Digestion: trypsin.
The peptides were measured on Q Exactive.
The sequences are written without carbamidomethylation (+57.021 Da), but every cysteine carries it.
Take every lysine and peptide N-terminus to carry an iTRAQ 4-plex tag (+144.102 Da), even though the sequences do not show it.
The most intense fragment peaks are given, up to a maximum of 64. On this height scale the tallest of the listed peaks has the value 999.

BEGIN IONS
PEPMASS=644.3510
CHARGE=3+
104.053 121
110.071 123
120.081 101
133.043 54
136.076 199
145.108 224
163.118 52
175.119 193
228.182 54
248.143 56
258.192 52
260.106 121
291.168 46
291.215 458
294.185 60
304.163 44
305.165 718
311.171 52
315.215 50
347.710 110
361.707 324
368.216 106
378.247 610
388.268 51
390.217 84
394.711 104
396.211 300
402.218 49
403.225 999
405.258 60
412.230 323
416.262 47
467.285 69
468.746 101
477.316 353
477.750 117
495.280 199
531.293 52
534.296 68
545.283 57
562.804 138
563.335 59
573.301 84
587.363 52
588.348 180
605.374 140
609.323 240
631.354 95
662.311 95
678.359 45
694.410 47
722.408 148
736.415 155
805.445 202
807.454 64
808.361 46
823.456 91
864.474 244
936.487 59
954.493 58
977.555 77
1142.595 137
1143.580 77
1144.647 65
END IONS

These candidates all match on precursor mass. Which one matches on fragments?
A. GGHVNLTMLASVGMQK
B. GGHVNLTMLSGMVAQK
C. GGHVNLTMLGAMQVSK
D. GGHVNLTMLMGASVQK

Select C (GGHVNLTMLGAMQVSK). Count of matched b and y ions: 15 for A, 15 for B, 21 for C and 16 for D.

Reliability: 0.99
Interpreted peaks: M immonium at 104.053 | H immonium at 110.071 | tag ion at 145.108 | b4^2+ at 248.143 | internal MQ at 260.106 | y1 at 291.215 | y4-H2O^2+ at 294.185 | b5^2+ at 305.165 | b6^2+ at 361.707 | a3 at 368.216 | y2 at 378.247 | b3 at 396.211 | b7-H2O^2+ at 403.225 | b7^2+ at 412.230 | a4 at 467.285 | b8-H2O^2+ at 468.746 | y3 at 477.316 | b8^2+ at 477.750 | b4 at 495.280 | b9^2+ at 534.296 | b10^2+ at 562.804 | y4-H2O at 587.363 | y4-NH3 at 588.348 | y4 at 605.374 | b5 at 609.323 | a6 at 694.410 | b6 at 722.408 | y5 at 736.415 | b7-H2O at 805.445 | y6 at 807.454 | b7 at 823.456 | y7 at 864.474 | b8-H2O at 936.487 | b8 at 954.493 | y8 at 977.555